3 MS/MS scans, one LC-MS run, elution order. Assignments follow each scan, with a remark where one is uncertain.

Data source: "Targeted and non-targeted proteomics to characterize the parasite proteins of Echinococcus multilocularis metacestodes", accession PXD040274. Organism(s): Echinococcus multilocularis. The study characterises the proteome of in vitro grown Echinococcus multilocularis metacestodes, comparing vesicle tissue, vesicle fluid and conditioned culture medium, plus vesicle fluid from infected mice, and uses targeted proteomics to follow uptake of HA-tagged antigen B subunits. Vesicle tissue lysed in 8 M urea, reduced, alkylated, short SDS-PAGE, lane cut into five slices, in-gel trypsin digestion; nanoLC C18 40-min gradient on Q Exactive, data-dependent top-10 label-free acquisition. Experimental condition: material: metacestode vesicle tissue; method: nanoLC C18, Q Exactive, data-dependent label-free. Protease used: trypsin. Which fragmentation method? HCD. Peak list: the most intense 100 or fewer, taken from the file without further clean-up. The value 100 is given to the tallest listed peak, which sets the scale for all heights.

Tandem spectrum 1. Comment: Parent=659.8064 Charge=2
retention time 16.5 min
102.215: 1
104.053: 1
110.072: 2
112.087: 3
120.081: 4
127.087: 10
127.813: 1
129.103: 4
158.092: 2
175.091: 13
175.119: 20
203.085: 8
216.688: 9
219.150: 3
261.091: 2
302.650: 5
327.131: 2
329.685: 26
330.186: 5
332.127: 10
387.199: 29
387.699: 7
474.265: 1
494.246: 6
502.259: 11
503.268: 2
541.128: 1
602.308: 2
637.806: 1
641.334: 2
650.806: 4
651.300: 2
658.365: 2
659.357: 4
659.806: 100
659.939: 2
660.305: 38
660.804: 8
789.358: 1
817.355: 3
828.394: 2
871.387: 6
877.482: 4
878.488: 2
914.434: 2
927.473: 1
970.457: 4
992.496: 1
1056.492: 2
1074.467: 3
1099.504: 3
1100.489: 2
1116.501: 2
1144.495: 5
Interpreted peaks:
175.119  y(1) +R
502.259  y(4) +PTE
329.685  y(5)++ +R
387.199  y(6)++ +D
494.246  y(8)++ +VD
203.085  b(2) +AM
332.127  b(3) +E
817.355  b(7)
1144.495  b(10) +PTE
158.092  y(1)-NH3
641.334  y(5)-NH3
871.387  y(7)-NH3
970.457  y(8)-NH3
1099.504  y(9)-NH3
175.091  a(2)
789.358  a(7)
1116.501  a(10)
650.806  precursor-H2O++
651.300  precursor-NH3++
659.806  precursor++
261.091  internal ME
104.053  imm(M)
112.087  imm(R-NH3)
330.186  y(5)++ iso1
387.699  y(6)++ iso1
660.305  precursor++ iso1
660.804  precursor++ iso2
Top candidate: AMEVDDRPTER, probability 0.98

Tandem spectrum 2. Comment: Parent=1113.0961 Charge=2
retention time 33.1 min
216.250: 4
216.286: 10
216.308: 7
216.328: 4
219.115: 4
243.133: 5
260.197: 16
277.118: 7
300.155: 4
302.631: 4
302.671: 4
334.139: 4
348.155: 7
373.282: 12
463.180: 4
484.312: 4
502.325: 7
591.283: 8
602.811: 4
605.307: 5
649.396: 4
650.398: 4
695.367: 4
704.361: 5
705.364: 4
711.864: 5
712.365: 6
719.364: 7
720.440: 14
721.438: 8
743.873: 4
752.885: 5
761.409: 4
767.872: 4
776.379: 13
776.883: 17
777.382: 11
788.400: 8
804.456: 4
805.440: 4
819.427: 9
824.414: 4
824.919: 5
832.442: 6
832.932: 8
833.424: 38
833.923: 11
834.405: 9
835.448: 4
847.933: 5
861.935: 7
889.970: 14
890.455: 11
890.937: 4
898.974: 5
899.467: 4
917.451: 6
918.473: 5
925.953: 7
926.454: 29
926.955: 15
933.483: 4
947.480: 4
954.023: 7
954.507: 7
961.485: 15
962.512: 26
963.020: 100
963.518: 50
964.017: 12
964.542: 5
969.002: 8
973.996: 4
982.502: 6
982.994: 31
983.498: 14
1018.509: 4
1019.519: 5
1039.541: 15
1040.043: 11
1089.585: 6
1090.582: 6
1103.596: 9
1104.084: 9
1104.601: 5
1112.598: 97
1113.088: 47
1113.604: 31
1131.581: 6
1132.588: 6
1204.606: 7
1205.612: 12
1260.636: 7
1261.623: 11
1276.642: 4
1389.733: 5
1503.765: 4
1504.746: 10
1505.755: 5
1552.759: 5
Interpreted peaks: no assignments
Top candidate: unidentified
Seems to contain ions of: IADPAHREQLEKDAFEILK (2+), giving y(2) 260.197, b(3) 300.155, y(3) 373.282, y(4) 502.325, b(6) 605.307, y(5) 649.396, b(7) 761.409, b(9) 1018.509, b(11) 1260.636, b(13) 1503.765

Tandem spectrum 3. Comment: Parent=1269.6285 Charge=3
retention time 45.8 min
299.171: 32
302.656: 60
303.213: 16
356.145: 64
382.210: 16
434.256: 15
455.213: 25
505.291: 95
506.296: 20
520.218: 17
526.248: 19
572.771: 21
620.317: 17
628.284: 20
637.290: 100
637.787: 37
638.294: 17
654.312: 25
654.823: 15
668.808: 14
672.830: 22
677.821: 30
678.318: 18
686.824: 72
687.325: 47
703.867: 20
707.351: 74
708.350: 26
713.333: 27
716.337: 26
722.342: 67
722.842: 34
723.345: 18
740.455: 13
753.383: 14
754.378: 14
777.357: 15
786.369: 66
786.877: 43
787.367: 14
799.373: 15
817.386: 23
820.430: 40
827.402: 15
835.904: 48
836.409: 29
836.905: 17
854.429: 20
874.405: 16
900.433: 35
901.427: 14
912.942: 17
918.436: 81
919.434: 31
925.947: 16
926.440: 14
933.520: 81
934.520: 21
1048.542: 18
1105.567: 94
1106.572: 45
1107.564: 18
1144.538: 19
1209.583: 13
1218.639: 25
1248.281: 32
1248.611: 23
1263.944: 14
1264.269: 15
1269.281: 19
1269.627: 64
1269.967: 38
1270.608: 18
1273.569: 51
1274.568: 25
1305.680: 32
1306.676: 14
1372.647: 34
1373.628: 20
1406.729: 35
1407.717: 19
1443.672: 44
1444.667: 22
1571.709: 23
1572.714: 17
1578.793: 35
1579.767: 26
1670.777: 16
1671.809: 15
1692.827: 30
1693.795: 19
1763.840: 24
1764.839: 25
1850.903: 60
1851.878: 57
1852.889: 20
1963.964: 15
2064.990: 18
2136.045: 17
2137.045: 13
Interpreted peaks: no assignments
Top candidate: none found